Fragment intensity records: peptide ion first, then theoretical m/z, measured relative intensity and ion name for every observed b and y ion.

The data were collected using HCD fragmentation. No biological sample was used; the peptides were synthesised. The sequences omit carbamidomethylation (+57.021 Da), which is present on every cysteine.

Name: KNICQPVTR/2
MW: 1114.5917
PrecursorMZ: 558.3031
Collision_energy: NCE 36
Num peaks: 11
175.119 23 y1
243.145 13 b2
276.167 9 y2
356.229 11 b3
437.234 2 y7^2
472.288 60 y4
600.346 24 y5
644.318 3 b5
760.377 82 y6
873.461 83 y7
987.504 100 y8

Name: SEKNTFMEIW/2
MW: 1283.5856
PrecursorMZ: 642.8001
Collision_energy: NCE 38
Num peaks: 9
205.097 100 y1
217.082 11 b2
318.181 25 y2
354.172 6 b6^2
459.220 15 b4
560.267 15 b5
707.336 26 b6
838.376 10 b7
967.419 12 b8

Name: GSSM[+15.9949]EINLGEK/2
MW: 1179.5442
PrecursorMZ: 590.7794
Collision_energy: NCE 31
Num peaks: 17
145.061 9 b2
147.113 19 y1
232.093 3 b3
276.155 8 y2
333.177 42 y3
379.128 3 b4
446.261 22 y4
475.237 19 y8^2
508.171 5 b5
518.753 23 y9^2
560.304 64 y5
562.269 5 y10^2
621.255 2 b6
673.388 63 y6
802.430 100 y7
949.466 23 y8
1036.498 10 y9

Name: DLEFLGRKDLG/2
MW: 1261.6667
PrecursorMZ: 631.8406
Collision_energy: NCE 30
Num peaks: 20
189.123 7 y2
229.118 100 b2
358.161 87 b3
379.730 7 y7^2
416.222 3 b7^2
432.245 7 y4
453.264 53 y8^2
505.229 23 b4
517.785 67 y9^2
537.783 63 b9^2
574.327 33 y10^2
588.346 3 y5
594.325 20 b10^2
618.313 3 b5
645.368 90 y6
758.452 80 y7
905.520 93 y8
959.531 17 b8
1034.563 60 y9
1074.558 10 b9

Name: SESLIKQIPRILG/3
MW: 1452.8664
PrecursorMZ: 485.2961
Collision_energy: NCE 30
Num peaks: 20
189.123 4 y2
217.082 33 b2
278.184 4 y5^2
304.114 8 b3
393.721 3 b7^2
417.198 7 b4
462.803 13 y8^2
519.345 7 y9^2
530.282 5 b5
555.361 100 y5
575.887 6 y10^2
576.840 7 b10^2
619.403 58 y11^2
633.382 4 b11^2
658.377 3 b6
668.445 13 y6
683.924 5 y12^2
786.436 19 b7
796.504 28 y7
924.599 16 y8

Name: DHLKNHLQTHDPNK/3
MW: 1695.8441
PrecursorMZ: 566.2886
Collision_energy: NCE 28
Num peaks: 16
147.113 5 y1
253.093 30 b2
358.208 85 y3
366.177 10 b3
373.191 5 b6^2
429.733 20 b7^2
476.746 5 y8^2
493.762 15 b8^2
494.272 10 b4
602.297 5 y10^2
612.815 5 b10^2
666.344 10 y11^2
670.329 100 b11^2
722.886 25 y12^2
775.877 15 b13^2
839.401 15 y7

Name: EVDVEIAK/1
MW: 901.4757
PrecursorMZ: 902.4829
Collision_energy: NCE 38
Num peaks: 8
147.113 29 y1
218.150 34 y2
229.118 39 b2
331.234 17 y3
344.145 100 b3
443.214 34 b4
460.277 9 y4
572.256 11 b5

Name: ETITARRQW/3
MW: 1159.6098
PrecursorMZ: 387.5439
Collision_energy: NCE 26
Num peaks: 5
323.183 1 y4^2
358.701 14 y5^2
409.225 100 y6^2
465.767 47 y7^2
516.291 9 y8^2